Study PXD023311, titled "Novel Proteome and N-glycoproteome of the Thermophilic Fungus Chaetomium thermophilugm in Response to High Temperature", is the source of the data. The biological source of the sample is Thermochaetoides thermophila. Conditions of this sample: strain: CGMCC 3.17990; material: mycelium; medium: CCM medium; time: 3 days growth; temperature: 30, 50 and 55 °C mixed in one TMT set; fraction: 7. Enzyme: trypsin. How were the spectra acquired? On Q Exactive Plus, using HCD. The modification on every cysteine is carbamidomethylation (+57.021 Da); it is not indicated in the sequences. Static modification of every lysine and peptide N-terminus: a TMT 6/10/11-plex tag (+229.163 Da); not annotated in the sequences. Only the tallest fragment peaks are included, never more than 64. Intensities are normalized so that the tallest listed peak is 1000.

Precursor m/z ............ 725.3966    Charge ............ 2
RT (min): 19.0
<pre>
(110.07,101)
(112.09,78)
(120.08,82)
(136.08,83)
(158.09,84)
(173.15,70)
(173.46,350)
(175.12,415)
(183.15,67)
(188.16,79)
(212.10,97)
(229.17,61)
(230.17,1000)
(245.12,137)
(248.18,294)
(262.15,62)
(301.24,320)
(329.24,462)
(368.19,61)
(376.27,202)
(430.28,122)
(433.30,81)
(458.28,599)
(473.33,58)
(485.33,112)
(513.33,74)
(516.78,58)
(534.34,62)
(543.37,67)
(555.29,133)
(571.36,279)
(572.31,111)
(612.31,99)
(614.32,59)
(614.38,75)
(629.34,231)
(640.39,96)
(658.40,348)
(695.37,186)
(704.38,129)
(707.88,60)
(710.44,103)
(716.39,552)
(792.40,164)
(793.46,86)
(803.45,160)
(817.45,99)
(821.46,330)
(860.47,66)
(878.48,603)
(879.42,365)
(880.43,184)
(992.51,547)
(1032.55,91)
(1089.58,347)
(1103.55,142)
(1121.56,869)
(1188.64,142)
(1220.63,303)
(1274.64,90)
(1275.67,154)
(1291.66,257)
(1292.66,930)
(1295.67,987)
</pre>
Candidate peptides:
#1 VELSYGPGGVSR (99%)
PTMs: only the fixed ones
Elemental formula: C61[13C]4H105N16[15N]O20
Error: -2.7 ppm
Share of listed intensity explained: 62%
Bond coverage: 10 of 11
Taxon: Chaetomium thermophilum
Residues whose order the peaks leave open: P7-G8
Assignments:
immonium R-NH3: 112.09
immonium Y: 136.08
y1-NH3: 158.09
y1: 175.12
int GPG: 212.10
cleaved tag: 230.17
y2-NH3: 245.12
y2: 262.15
a1: 301.24
b1: 329.24
a2: 430.28
b2: 458.28
a3: 543.37
y6-NH3: 555.29
b3: 571.36
y6: 572.31
y7-NH3: 612.31
y7: 629.34
b4-H2O: 640.39
b4: 658.40
precursor-H2O^2: 716.39
y8: 792.40
a5: 793.46
b5-H2O: 803.45
b5: 821.46
b6-H2O: 860.47
b6: 878.48
y10: 992.51
b8: 1032.55
b9: 1089.58
y11-H2O: 1103.55
y11: 1121.56
b10: 1188.64
b11: 1275.67